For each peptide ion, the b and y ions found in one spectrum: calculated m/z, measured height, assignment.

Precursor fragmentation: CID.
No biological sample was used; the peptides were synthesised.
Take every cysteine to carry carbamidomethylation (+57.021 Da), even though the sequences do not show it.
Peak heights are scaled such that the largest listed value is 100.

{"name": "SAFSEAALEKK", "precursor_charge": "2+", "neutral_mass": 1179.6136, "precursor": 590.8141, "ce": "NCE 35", "msms": {"275.208": [19, "y2"],"306.145": [6, "b3"],"330.208": [1, "y6²⁺"],"393.177": [2, "b4"],"394.729": [1, "y7²⁺"],"404.250": [7, "y3"],"438.245": [8, "y8²⁺"],"511.779": [100, "y9²⁺"],"517.334": [11, "y4"],"522.219": [2, "b5"],"547.298": [11, "y10²⁺"],"659.409": [31, "y6"],"664.294": [5, "b7"],"777.378": [5, "b8"],"788.451": [20, "y7"],"875.483": [49, "y8"],"906.420": [13, "b9"],"1022.552": [20, "y9"],"1034.515": [1, "b10"],"1093.589": [1, "y10"]}}

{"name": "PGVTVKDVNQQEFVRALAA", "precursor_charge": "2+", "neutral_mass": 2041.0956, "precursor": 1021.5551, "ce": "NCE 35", "msms": {"345.213": [1, "y4"],"355.198": [2, "b4"],"454.266": [8, "b5"],"501.314": [15, "y5"],"582.361": [10, "b6"],"600.383": [8, "y6"],"648.333": [1, "b12²⁺"],"673.365": [1, "y12²⁺"],"697.388": [8, "b7"],"721.867": [1, "b13²⁺"],"747.451": [17, "y7"],"771.402": [1, "b14²⁺"],"794.926": [7, "y14²⁺"],"796.456": [11, "b8"],"844.460": [7, "y15²⁺"],"849.452": [17, "b15²⁺"],"876.494": [16, "y8"],"884.971": [20, "b16²⁺"],"894.984": [7, "y16²⁺"],"910.499": [9, "b9"],"941.513": [100, "b17²⁺"],"944.518": [5, "y17²⁺"],"977.031": [92, "b18²⁺"],"1004.552": [16, "y9"],"1038.558": [4, "b10"],"1132.611": [10, "y10"],"1166.616": [5, "b11"],"1246.654": [30, "y11"],"1295.659": [9, "b12"],"1345.722": [28, "y12"],"1442.727": [6, "b13"],"1460.749": [42, "y13"],"1541.796": [10, "b14"],"1588.844": [22, "y14"],"1687.913": [3, "y15"],"1697.897": [1, "b15"],"1768.934": [1, "b16"],"1788.960": [1, "y16"],"1888.029": [1, "y17"]}}

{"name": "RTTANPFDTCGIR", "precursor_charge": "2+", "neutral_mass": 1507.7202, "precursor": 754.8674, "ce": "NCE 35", "msms": {"258.156": [2, "b2"],"288.203": [1, "y2"],"345.224": [1, "y3"],"359.204": [1, "b3"],"361.169": [1, "y6²⁺"],"430.241": [2, "b4"],"452.220": [2, "b8²⁺"],"483.229": [1, "y8²⁺"],"502.743": [3, "b9²⁺"],"505.255": [2, "y4"],"540.251": [3, "y9²⁺"],"544.284": [11, "b5"],"575.769": [2, "y10²⁺"],"606.303": [100, "y5"],"611.269": [3, "b11²⁺"],"626.293": [4, "y11²⁺"],"641.337": [3, "b6"],"721.330": [5, "y6"],"788.405": [3, "b7"],"868.398": [3, "y7"],"903.432": [88, "b8"],"965.451": [7, "y8"],"1004.480": [4, "b9"],"1079.494": [3, "y9"],"1150.531": [1, "y10"],"1164.510": [1, "b10"],"1221.532": [3, "b11"],"1251.579": [3, "y11"],"1334.616": [6, "b12"],"1352.626": [5, "y12"]}}

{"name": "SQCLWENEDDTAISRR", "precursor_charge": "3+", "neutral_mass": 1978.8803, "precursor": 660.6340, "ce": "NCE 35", "msms": {"209.630": [1, "y3²⁺"],"216.098": [5, "b2"],"266.172": [1, "y4²⁺"],"331.220": [1, "y2"],"352.214": [1, "y6²⁺"],"376.129": [6, "b3"],"409.728": [1, "y7²⁺"],"418.252": [1, "y3"],"467.241": [1, "y8²⁺"],"489.213": [4, "b4"],"531.336": [1, "y4"],"531.762": [1, "y9²⁺"],"588.784": [14, "y10²⁺"],"602.373": [1, "y5"],"653.305": [13, "y11²⁺"],"675.292": [2, "b5"],"703.421": [1, "y6"],"746.345": [48, "y12²⁺"],"802.887": [29, "y13²⁺"],"804.334": [8, "b6"],"818.448": [1, "y7"],"882.902": [100, "y14²⁺"],"918.377": [1, "b7"],"933.475": [1, "y8"],"1047.420": [1, "b8"],"1062.517": [1, "y9"],"1162.447": [1, "b9"],"1277.474": [1, "b10"]}}